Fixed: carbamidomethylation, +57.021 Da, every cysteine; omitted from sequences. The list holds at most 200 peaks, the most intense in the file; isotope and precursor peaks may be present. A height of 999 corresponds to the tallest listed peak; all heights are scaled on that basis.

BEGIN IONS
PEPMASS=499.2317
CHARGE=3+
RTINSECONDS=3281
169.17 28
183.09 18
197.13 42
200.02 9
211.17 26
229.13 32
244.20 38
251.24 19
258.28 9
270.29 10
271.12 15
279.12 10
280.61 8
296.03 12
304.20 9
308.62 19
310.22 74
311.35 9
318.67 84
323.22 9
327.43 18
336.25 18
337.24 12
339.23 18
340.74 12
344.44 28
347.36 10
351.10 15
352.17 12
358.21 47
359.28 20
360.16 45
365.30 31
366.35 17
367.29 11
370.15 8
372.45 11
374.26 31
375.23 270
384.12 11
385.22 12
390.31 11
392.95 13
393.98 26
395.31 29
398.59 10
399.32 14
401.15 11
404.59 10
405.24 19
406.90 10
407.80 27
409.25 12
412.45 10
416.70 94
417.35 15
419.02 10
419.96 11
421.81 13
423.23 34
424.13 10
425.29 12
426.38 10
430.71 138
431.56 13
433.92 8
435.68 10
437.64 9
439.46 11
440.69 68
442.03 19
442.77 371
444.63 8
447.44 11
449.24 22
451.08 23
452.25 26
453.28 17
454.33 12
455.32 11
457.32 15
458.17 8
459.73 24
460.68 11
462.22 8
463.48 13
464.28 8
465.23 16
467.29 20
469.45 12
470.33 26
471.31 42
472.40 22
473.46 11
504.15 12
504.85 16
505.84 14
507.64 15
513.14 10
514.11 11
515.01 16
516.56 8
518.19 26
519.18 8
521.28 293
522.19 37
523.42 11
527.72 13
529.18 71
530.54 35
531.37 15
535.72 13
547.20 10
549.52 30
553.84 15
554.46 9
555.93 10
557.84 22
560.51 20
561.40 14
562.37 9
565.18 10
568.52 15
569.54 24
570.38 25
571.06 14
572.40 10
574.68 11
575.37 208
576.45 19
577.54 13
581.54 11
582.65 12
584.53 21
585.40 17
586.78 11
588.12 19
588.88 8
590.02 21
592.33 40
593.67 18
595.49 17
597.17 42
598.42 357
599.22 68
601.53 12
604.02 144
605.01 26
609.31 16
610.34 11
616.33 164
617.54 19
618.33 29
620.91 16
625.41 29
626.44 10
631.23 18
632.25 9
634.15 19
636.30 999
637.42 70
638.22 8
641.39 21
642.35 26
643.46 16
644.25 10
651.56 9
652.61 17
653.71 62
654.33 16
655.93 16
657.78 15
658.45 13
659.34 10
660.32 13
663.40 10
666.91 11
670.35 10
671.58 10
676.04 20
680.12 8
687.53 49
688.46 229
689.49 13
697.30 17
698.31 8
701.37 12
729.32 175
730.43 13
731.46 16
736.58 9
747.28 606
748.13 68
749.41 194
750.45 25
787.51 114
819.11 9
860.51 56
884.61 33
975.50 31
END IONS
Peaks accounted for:
244.20	y2
358.21	y3
521.28	y4
636.30	y5
318.67	y5^2
749.41	y6
375.23	y6^2
440.69	y7^2
529.18	b4
616.33	b5
747.28	b6
374.26	b6^2
860.51	b7
430.71	b7^2
975.50	b8
729.32	b6-H2O
522.19	y4 M+1
637.42	y5 M+1
730.43	b6-H2O M+1
748.13	b6 M+1
750.45	y6 M+1
Top hit: (fo)-YSHISMLDYNPK (likely) or YS(fo)HISMLDYNPK (unlikely)
Same sequence; the site is what is uncertain.

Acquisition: Species in the dataset: Mus musculus and Rattus norvegicus. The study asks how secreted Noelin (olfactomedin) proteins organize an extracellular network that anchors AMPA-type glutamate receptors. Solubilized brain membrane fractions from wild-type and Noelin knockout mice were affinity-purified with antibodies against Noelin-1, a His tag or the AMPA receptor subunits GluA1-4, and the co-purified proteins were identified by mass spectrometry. Cleaved with trypsin. Method used for fragmentation: CID. MS2 resolution: low (0.5 m/z tolerance).